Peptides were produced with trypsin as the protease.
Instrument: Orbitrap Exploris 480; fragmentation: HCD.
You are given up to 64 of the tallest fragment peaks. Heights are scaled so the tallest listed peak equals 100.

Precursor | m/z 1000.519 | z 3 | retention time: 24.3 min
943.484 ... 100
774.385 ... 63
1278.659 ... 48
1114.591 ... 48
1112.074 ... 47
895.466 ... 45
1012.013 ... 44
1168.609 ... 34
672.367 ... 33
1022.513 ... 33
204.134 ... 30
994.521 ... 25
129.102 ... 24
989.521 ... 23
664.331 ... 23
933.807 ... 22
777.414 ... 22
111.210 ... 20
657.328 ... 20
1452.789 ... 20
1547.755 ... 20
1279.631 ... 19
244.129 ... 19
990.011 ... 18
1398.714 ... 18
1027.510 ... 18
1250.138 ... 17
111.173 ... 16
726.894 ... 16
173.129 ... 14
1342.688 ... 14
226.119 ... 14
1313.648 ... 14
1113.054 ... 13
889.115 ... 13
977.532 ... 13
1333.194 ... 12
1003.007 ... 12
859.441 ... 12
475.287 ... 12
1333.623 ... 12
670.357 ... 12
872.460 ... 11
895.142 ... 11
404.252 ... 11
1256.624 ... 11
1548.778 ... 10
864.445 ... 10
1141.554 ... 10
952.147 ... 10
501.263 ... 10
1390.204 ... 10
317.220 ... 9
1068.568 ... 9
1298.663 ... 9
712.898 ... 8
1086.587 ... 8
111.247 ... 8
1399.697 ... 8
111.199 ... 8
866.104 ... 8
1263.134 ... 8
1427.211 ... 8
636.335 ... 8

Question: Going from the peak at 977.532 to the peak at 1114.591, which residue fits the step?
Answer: gap=137.059; residue=histidine (H); residue mass=137.059

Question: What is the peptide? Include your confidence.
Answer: SIDKGYISLHPAGIPHGPHPGTYEASIGK - 99%

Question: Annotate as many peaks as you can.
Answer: 204.134 -> y2 | 317.220 -> y3 | 404.252 -> y4 | 475.287 -> y5 | 1022.513 -> y10 | 1256.624 -> y12 | 1313.648 -> y13 | 657.328 -> y13(2+) | 1547.755 -> y15 | 774.385 -> y15(2+) | 859.441 -> y17(2+) | 943.484 -> y19(2+) | 1012.013 -> y20(2+) | 1068.568 -> y21(2+) | 1112.074 -> y22(2+) | 1168.609 -> y23(2+) | 1250.138 -> y24(2+) | 1278.659 -> y25(2+) | 1342.688 -> y26(2+) | 895.466 -> y26(3+) | 933.807 -> y27(3+) | 501.263 -> b5 | 664.331 -> b6 | 777.414 -> b7 | 864.445 -> b8 | 977.532 -> b9 | 1114.591 -> b10 | 670.357 -> b13(2+) | 1452.789 -> b14 | 726.894 -> b14(2+) | 872.460 -> b17(2+) | 989.521 -> b19(2+) | 1263.134 -> b24(2+) | 1298.663 -> b25(2+) | 1398.714 -> b27(2+) | 1427.211 -> b28(2+) | 129.102 -> y1-H2O | 1141.554 -> y11-H2O | 1003.007 -> y20-H2O(2+) | 1390.204 -> b27-NH3(2+) | 173.129 -> a2 | 636.335 -> a6 | 994.521 -> p-H2O(3+) | 226.119 -> int PAG | 244.129 -> int DK